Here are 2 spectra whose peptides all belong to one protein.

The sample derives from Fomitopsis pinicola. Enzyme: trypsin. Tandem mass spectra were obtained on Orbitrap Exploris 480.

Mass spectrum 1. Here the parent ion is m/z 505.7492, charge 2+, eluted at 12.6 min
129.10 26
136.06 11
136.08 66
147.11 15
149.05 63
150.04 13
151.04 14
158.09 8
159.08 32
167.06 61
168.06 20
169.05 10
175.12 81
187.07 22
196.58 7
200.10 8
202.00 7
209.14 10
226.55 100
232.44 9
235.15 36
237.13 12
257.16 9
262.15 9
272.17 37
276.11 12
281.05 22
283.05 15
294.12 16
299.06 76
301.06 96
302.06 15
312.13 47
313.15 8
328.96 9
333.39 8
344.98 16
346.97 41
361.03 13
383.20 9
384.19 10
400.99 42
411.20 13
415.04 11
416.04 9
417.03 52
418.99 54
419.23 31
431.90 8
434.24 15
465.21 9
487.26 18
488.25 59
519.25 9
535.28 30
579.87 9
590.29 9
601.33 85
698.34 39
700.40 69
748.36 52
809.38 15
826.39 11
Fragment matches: 175.12 (y1 +R), 262.15 (y2 +S), 519.25 (y5 +AEG), 590.29 (y6 +A), 748.36 (y8 +SA), 158.09 (y1-NH3), 235.15 (a2), 136.08 (Y immonium)
Putative peptide: YVSAAAEGSR
Posterior probability: 98%

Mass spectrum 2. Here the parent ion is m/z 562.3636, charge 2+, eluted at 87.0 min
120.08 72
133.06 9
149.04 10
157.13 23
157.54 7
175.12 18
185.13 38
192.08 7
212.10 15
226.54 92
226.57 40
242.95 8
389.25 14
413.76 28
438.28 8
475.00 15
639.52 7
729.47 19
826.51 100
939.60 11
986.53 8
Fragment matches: 175.12 (y1 +R), 389.25 (y3 +TL), 729.47 (y6 +NLL), 826.51 (y7 +P), 413.76 (y7^2), 939.60 (y8 +L), 185.13 (b2 +AL), 157.13 (a2), 212.10 (int PN)
Putative peptide: ALLPNLLTLR
Posterior probability: 99%

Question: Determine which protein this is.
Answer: uS12 prolyl 3,4-dihydroxylase (FOMPIDRAFT_1028520, S8FQY9, Fomitopsis schrenkii).

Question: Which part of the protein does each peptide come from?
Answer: ALLPNLLTLR (121-130), YVSAAAEGSR (603-612).

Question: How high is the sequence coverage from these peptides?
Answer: The sequence coverage is 20 of 629 residues, equal to 3%.